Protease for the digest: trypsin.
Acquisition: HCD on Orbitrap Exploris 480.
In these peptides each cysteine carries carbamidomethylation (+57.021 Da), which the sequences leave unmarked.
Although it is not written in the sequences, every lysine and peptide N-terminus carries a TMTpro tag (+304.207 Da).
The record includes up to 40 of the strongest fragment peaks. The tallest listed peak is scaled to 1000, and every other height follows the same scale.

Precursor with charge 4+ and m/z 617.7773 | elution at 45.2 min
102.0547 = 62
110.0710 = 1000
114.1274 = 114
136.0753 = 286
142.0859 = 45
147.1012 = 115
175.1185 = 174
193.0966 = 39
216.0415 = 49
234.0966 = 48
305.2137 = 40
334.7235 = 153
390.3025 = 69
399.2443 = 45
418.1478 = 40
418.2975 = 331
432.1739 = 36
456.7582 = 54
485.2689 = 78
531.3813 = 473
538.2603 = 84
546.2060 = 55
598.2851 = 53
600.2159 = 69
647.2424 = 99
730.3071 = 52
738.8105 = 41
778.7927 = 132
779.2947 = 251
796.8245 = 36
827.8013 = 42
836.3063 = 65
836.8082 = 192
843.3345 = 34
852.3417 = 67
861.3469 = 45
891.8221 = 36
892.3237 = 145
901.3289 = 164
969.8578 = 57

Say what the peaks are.
y1 (175.1185), y2 (418.1478), y3 (546.2060), y11^2 (778.7927), y12^2 (836.3063), b1 (418.2975), b2 (531.3813), b3^2 (334.7235), b4^2 (399.2443), b5^2 (456.7582), b6^2 (485.2689), y12-NH3^2 (827.8013), y13-H2O^2 (891.8221), a1 (390.3025), E immonium (102.0547), H immonium (110.0710), Y immonium (136.0753), Y(ph) immonium (216.0415), whole tag (305.2137)

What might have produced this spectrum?
1. IIHEDGYSEEECRQY(+79.97)R [95%]

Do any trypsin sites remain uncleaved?
1 found, after R13.